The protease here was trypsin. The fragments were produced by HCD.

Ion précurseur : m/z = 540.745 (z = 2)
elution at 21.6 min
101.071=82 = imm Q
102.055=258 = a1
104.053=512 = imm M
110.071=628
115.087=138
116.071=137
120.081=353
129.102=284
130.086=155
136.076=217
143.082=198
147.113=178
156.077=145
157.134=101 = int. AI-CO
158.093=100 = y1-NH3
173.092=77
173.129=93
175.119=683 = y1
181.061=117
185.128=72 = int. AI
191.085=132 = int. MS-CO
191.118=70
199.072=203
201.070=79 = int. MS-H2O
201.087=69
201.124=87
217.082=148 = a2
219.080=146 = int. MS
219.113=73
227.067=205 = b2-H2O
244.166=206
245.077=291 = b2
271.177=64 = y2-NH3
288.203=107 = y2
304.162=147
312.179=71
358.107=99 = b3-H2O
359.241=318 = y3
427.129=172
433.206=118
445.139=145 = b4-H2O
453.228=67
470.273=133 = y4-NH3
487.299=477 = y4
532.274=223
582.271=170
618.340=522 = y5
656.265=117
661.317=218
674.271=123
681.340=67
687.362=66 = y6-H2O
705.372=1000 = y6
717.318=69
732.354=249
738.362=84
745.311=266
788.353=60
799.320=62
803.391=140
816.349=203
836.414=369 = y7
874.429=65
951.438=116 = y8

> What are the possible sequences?
EDMSMQAIR 0.99

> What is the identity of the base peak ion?
What appears at m/z 705.372 is y6, namely the last 6 residues (SMQAIR), charge 1+.